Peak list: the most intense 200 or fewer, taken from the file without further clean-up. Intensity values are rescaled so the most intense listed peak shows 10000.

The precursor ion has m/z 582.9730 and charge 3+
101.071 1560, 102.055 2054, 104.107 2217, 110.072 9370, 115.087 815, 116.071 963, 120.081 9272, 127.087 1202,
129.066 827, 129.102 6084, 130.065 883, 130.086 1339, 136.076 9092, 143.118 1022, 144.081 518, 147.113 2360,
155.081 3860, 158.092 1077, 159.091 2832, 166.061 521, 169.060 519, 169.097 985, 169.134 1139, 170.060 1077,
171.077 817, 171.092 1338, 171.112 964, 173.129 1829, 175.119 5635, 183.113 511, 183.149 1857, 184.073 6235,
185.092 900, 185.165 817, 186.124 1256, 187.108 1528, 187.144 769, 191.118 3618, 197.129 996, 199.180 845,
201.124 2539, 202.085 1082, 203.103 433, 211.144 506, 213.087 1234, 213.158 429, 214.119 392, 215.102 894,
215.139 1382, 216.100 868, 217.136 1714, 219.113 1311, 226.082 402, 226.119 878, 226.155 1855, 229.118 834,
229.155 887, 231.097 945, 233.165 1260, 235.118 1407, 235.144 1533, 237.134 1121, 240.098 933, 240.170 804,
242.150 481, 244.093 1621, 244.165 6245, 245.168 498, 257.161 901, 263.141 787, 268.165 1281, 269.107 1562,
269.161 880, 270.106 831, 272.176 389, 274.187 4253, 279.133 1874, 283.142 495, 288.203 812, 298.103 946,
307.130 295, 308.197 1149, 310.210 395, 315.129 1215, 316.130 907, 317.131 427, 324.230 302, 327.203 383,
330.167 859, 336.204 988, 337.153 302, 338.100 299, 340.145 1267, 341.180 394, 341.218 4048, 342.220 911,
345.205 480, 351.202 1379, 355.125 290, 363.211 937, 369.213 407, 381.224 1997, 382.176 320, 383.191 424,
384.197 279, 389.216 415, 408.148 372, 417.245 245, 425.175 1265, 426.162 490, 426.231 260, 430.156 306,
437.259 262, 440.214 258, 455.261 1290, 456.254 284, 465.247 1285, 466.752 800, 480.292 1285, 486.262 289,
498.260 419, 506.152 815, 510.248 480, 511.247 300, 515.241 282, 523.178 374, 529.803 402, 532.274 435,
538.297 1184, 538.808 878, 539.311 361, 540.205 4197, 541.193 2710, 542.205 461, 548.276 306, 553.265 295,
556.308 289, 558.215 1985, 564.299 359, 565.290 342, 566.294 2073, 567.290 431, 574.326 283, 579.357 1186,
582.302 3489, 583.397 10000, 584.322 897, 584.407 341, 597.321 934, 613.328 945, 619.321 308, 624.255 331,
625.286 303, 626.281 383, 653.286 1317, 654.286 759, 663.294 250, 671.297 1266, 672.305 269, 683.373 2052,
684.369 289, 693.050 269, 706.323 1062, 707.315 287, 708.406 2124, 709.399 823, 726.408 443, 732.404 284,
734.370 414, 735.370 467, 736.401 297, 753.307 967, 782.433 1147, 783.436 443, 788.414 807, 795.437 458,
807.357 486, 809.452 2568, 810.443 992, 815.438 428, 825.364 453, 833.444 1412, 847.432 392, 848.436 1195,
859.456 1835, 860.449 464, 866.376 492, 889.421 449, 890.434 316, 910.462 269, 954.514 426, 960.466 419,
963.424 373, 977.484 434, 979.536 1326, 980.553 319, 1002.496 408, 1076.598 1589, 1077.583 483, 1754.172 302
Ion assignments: -
Leading candidate: no confident match
Observed mass: 1745.897 Da

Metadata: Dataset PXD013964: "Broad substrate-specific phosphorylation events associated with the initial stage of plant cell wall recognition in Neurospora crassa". Sample from Neurospora crassa. Enzyme: trypsin. Which instrument? Q Exactive.